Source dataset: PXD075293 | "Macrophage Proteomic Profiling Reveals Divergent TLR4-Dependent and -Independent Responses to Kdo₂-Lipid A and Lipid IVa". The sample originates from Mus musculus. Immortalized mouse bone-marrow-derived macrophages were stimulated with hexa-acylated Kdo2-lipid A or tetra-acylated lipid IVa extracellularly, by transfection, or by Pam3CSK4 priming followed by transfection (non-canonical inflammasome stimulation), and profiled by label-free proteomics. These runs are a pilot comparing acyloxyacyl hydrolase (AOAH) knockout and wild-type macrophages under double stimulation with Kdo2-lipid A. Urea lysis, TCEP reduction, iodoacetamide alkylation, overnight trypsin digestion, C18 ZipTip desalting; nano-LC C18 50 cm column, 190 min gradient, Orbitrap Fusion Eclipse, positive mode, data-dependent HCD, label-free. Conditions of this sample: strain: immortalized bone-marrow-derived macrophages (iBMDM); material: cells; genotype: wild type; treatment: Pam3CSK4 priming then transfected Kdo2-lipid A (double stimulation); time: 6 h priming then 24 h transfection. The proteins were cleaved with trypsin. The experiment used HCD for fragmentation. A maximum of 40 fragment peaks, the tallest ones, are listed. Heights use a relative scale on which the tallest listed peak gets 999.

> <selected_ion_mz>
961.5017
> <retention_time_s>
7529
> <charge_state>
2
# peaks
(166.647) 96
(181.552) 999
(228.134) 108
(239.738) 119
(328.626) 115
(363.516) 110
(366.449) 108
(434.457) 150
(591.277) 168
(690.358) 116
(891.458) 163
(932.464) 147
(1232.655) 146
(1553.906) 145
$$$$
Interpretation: [+57.0215]-LGFSEVELVQM[+15.9949]VVDGVK - unlikely
Neutral mass: 1920.989 Da
Ion assignments:
ion	m/z
y_8+	891.458
y_11+	1232.655
b_2+	228.134
b_5+	591.277
b_8+	932.464